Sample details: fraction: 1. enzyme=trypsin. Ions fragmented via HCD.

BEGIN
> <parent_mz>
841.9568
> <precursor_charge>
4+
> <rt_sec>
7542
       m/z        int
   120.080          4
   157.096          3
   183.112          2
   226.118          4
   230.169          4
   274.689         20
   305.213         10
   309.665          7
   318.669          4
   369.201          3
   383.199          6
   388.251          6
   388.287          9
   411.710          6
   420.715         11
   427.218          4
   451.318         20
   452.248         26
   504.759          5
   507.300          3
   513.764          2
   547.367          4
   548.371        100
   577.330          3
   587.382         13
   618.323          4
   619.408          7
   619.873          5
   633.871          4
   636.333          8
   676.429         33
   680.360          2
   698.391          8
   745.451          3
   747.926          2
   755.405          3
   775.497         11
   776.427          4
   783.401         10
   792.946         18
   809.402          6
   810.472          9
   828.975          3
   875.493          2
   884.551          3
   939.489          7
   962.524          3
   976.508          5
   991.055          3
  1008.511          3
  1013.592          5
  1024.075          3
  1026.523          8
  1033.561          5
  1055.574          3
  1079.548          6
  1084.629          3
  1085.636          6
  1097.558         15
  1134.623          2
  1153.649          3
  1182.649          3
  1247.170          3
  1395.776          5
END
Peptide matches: {"[+304.2071]-M[+15.9949]PSFGVSAPGK[+304.2071]PSLEAS[+79.9663]LEVGAPK[+304.2071]": "95%"}
Modifications: a TMTpro tag on the N-terminus, oxidation on M1, a TMTpro tag on K11, phosphorylation on S17 and a TMTpro tag on K24
Formula: C129[13C]21H246N29[15N]6O46PS
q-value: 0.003
Stretches of unproven order: P2-S3, G5-V6, P9-L14, A16-E19
Assigned peaks: 120.080: F immonium | 157.096: internal-GV | 226.118: internal-APG | 274.689: y2(2+) | 305.213: intact tag | 388.251: y5(2+) | 427.218: internal-PSLE | 451.318: y1 | 452.248: b1 | 548.371: y2 | 587.382: internal-PGK[+304.2071] | 618.323: b3-H2O | 619.408: y3 | 636.333: b3 | 676.429: y4 | 755.405: a4 | 775.497: y5 | 776.427: b5-CH4SO | 783.401: b4 | 875.493: b6-CH4SO | 884.551: internal-PGK[+304.2071]PSL | 939.489: b6 | 962.524: b7-CH4SO | 991.055: b14(2+) | 1008.511: b7-H2O | 1026.523: b7 | 1033.561: b8-CH4SO | 1055.574: b15(2+) | 1079.548: b8-H2O | 1085.636: y16-H3PO4(2+) | 1097.558: b8 | 1134.623: y16(2+)